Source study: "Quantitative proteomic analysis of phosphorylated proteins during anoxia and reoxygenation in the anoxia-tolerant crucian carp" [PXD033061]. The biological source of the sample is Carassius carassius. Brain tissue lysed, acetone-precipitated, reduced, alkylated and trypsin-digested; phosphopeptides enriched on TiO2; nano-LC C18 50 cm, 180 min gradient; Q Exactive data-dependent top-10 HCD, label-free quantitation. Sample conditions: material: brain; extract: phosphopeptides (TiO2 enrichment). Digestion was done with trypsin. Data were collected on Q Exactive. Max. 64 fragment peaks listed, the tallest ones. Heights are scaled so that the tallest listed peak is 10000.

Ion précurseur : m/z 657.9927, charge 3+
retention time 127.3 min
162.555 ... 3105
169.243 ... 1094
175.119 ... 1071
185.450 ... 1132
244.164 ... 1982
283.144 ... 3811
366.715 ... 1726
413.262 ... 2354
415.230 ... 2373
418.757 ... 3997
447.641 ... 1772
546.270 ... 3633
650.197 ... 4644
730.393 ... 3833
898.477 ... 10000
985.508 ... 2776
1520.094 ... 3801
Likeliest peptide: YFASFGNLSSPAAIMGNPK
Certainty: fairly high, 90%
Other contenders: none
Modified residues: none
Calculated mass: 1970.9560 Da
Share of listed intensity explained: 53%
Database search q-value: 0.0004
Order not shown by the fragments: Y1-S9, P11-A12, A13-I14, G16-N17, P18-K19
What each peak is:
  244.164 y(2)
  283.144 a(2)
  415.230 y(4)
  546.270 y(5)
  730.393 y(7)
  898.477 y(9)
  985.508 y(10)